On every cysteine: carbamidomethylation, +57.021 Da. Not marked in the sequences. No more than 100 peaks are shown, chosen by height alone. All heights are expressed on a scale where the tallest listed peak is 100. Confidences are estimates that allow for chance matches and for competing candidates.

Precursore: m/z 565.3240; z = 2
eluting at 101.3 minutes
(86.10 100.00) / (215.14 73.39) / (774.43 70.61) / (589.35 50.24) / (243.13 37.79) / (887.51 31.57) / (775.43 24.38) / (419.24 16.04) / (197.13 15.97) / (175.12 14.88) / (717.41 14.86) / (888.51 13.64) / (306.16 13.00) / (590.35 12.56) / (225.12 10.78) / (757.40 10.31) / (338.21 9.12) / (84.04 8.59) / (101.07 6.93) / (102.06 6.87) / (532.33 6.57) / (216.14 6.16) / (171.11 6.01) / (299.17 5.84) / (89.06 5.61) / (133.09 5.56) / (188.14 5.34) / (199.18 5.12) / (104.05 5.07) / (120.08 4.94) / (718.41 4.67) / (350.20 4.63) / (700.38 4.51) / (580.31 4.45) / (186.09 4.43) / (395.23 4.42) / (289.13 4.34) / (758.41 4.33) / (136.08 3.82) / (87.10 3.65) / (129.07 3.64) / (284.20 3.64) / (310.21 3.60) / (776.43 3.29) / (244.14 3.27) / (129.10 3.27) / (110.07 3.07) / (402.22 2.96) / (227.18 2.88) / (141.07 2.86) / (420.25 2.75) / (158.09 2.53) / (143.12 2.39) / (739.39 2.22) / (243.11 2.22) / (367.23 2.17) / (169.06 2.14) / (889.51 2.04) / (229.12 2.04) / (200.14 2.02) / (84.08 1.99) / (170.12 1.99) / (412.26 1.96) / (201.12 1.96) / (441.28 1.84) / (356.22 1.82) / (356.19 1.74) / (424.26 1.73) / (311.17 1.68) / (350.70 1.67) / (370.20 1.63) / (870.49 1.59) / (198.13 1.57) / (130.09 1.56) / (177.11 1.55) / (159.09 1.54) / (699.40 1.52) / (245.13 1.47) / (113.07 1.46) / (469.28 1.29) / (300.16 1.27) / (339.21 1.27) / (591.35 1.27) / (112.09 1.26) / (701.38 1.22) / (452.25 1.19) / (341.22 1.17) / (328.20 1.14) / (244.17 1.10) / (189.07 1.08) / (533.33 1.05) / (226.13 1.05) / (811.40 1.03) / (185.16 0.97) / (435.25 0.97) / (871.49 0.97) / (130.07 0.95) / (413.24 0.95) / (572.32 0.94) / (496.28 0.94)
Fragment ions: 84.04 (E-H2O immonium), 86.10 (L/I immonium), 87.10 (L/I immonium 13C), 101.07 (Q immonium), 102.06 (a1), 104.05 (M immonium), 112.09 (R-NH3 immonium), 143.12 (internal LG-CO), 158.09 (y1-NH3), 171.11 (internal LG), 175.12 (y1), 186.09 (internal GQ), 199.18 (internal LL-CO), 215.14 (a2), 216.14 (a2 13C), 225.12 (b2-H2O), 226.13 (b2-H2O 13C), 227.18 (internal LL), 243.11 (internal GQG), 243.13 (b2), 244.14 (b2 13C), 245.13 (internal LM), 284.20 (internal LLG), 289.13 (y2-NH3), 299.17 (internal LGQ), 306.16 (y2), 338.21 (b3-H2O), 339.21 (b3-H2O 13C), 356.19 (internal LGQG), 356.22 (b3), 395.23 (b4-H2O), 402.22 (y3-NH3), 412.26 (internal LLGQ), 413.24 (b4), 419.24 (y3), 420.25 (y3 13C), 532.33 (y4), 533.33 (y4 13C), 572.32 (y5-NH3), 580.31 (b6-H2O), 589.35 (y5), 590.35 (y5 13C), 700.38 (y6-NH3), 701.38 (y6-NH3 13C), 717.41 (y6), 718.41 (y6 13C), 757.40 (y7-NH3), 758.41 (y7-NH3 13C), 774.43 (y7), 775.43 (y7 13C), 776.43 (y7 13C2), 870.49 (y8-NH3), 871.49 (y8-NH3 13C), 887.51 (y8), 888.51 (y8 13C), 889.51 (y8 13C2)
Ranked matches:
#1 ELLGQGLLMR (99%)
Mods: none
Calculated monoisotopic mass: 1128.6325 Da
Error: +0.8 ppm
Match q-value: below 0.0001
Species: Dicentrarchus labrax
Neutral mass: 1128.633 Da
Stretches of unproven order: E1-L2

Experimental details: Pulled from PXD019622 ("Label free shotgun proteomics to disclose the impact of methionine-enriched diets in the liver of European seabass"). Sample from Dicentrarchus labrax. Conditions of this sample: material: liver; time: 85 days of feeding. Cleavage enzyme: trypsin. These spectra were measured on Q Exactive.